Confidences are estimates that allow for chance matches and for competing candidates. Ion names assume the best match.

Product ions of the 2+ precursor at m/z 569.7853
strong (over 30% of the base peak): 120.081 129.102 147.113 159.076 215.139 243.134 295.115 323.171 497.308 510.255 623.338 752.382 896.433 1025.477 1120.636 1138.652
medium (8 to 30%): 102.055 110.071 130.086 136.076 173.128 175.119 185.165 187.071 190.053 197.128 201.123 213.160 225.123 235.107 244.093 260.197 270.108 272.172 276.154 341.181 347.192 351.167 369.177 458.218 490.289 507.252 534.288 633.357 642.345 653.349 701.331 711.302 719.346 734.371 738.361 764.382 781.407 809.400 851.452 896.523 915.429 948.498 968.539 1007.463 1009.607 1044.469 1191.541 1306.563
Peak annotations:
* 147.113 = y1 +K
* 276.154 = y2 +E
* 347.192 = y3 +A
* 510.255 = y4 +Y
* 623.338 = y5 +L
* 752.382 = y6 +E
* 851.452 = y7 +V
* 187.071 = b2 +EG
* 129.102 = y1-H2O
* 130.086 = y1-NH3
* 734.371 = y6-H2O
* 270.108 = b3-H2O
* 369.177 = b4-H2O
* 102.055 = a1
* 159.076 = a2
* 136.076 = Y immonium
Possible sequences:
1. EGTVELYAEK: 0.99
Cleavages seen: 8 of 9 | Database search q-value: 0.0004

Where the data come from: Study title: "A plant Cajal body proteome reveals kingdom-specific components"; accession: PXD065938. The biological source of the sample is Nicotiana benthamiana. Proteins were subjected to digestion with trypsin. Fragments with a clear isotope pattern were recalculated as singly charged ions.